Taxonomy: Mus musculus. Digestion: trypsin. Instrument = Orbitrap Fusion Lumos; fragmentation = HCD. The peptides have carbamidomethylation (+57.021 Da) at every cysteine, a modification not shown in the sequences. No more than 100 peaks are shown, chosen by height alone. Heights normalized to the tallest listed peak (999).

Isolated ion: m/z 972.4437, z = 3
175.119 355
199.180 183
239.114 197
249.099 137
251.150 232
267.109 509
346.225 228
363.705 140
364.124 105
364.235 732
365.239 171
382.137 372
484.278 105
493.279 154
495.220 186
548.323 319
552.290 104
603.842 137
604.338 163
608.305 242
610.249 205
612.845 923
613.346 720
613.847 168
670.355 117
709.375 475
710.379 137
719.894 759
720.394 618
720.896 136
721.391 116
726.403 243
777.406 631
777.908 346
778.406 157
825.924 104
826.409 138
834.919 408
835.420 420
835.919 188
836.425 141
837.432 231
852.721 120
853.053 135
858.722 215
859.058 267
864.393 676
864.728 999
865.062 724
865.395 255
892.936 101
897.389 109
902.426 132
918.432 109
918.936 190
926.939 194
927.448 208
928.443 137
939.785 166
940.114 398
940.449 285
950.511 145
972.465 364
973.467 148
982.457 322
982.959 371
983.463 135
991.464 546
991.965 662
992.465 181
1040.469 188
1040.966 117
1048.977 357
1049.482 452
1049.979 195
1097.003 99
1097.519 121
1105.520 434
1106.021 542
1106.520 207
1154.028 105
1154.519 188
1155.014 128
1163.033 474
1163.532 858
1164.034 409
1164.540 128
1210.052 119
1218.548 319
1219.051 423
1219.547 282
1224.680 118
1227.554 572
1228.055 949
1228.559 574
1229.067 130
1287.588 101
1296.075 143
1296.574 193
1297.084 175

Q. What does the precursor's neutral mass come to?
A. 2914.309 Da, from (m/z − 1.00728) × 3.

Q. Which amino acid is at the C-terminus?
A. Arginine (R)

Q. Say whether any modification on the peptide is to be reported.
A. Yes. What should be reported: phosphorylation on S9.

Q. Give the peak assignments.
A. 175.119: y1 +R | 726.403: y6 | 363.705: y6^2 | 484.278: y8^2 +LQ | 548.323: y9^2 +K | 1224.680: y10 +E | 612.845: y10^2 | 670.355: y11^2 +D | 719.894: y12^2 +V | 777.406: y13^2 +D | 834.919: y14^2 +D | 1154.519: y19^2 | 364.235: b3 +LLH | 493.279: b4 +E | 608.305: b5 +D | 709.375: y6-NH3 | 837.432: y7-NH3 | 950.511: y8-NH3 | 603.842: y10-H2O^2 | 604.338: y10-NH3^2 | 825.924: y14-H2O^2 | 826.409: y14-NH3^2 | 926.939: y16-H3PO4^2 | 991.464: y17-H3PO4^2 | 1048.977: y18-H3PO4^2 | 1105.520: y19-H3PO4^2 | 1163.033: y20-H3PO4^2 | 1227.554: y21-H3PO4^2 | 1296.075: y22-H3PO4^2 | 346.225: b3-H2O | 199.180: a2 | 939.785: prec-H3PO4^3 | 239.114: internal HE-CO | 249.099: internal HE-H2O | 251.150: internal LH | 267.109: internal HE | 364.124: internal HED-H2O | 382.137: internal HED | 495.220: internal LHED | 552.290: internal PSPNR | 365.239: b3 iso1 | 613.346: y10^2 iso1 | 613.847: y10^2 iso2 | 710.379: y6-NH3 iso1 | 720.394: y12^2 iso1 | 720.896: y12^2 iso2 | 721.391: y12^2 iso3 | 777.908: y13^2 iso1 | 778.406: y13^2 iso2 | 835.420: y14^2 iso1 | 835.919: y14^2 iso2 | 836.425: y14^2 iso3 | 927.448: y16-H3PO4^2 iso1 | 940.114: prec-H3PO4^3 iso1 | 940.449: prec-H3PO4^3 iso2 | 991.965: y17-H3PO4^2 iso1 | 992.465: y17-H3PO4^2 iso2 | 1049.482: y18-H3PO4^2 iso1 | 1049.979: y18-H3PO4^2 iso2 | 1106.021: y19-H3PO4^2 iso1 | 1106.520: y19-H3PO4^2 iso2 | 1155.014: y19^2 iso1 | 1163.532: y20-H3PO4^2 iso1 | 1164.034: y20-H3PO4^2 iso2 | 1164.540: y20-H3PO4^2 iso3 | 1228.055: y21-H3PO4^2 iso1 | 1228.559: y21-H3PO4^2 iso2 | 1229.067: y21-H3PO4^2 iso3 | 1296.574: y22-H3PO4^2 iso1 | 1297.084: y22-H3PO4^2 iso2

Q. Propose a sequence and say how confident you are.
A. LLHEDLDES[+79.9663]DDDVDEKLQPSPNRR 0.99